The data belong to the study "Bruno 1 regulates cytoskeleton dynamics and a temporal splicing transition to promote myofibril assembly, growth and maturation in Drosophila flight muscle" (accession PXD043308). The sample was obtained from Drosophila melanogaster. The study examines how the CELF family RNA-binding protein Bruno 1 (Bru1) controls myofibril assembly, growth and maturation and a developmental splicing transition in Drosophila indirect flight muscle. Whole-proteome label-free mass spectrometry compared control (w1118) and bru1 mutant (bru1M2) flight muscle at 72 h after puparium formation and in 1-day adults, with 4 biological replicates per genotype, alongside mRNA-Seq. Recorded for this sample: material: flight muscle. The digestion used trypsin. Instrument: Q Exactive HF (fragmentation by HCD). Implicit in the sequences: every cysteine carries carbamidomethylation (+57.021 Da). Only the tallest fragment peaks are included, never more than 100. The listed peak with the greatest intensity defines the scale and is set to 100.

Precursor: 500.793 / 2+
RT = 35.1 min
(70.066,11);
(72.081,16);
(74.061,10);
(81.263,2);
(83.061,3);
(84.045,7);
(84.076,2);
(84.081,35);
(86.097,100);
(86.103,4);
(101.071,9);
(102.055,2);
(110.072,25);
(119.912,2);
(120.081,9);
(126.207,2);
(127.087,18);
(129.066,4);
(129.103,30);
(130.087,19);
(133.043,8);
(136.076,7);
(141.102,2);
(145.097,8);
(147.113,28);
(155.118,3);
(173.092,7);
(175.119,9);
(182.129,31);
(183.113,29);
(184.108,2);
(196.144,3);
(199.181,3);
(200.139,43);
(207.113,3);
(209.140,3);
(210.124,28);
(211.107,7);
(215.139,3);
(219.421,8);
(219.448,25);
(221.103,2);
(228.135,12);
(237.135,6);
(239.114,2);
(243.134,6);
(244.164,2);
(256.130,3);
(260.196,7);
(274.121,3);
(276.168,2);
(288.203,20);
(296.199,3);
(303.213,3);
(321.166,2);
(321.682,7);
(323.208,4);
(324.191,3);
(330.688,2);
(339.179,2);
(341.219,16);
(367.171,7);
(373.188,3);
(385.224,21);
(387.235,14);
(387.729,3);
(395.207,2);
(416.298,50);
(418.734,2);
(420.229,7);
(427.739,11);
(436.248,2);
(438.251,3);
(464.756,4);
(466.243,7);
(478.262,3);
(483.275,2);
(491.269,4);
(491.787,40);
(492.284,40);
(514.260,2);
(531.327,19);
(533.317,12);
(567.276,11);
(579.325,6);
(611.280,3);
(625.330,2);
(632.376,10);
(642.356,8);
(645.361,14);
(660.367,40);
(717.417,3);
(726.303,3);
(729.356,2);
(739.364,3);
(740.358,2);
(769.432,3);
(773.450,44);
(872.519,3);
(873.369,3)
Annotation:
immonium V	72.081
immonium E-H2O	84.045
immonium K-NH3	84.081
immonium L/I	86.097
a1	101.071
immonium E	102.055
y1-H2O	129.103
y1-NH3	130.087
y1	147.113
a2	200.139
b2-H2O	210.124
b2-NH3	211.107
internal-IE-CO	215.139
b2	228.135
internal-IE	243.134
y2	303.213
y5-H2O²⁺	321.682
b3-H2O	323.208
b3-NH3	324.191
y5²⁺	330.688
b3	341.219
y6²⁺	387.235
y3	416.298
b7-H2O²⁺	418.734
b7²⁺	427.739
p-H2O²⁺	491.787
p-NH3²⁺	492.284
internal-EDLR	514.260
y4	531.327
b5-H2O	567.276
y5-H2O	642.356
y5	660.367
y6	773.450
y7	872.519
Candidate peptides:
1. QVIEDLRK (prob. 99%)
Monoisotopic mass: 999.5713 Da
Share of listed intensity explained: 61%
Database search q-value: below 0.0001
Protein match: Tiggrin (Tig, Q9VMD9)
Position in protein: 1200-1207
Organism: Drosophila melanogaster
Order taken from the database: none
Another precursor seems to contribute: AGTHVLCIK (2+, m/z 499.78): b2 129.066, y2 260.196, b4 367.171, y3 420.229, b5 466.243, b6 579.325, y5 632.376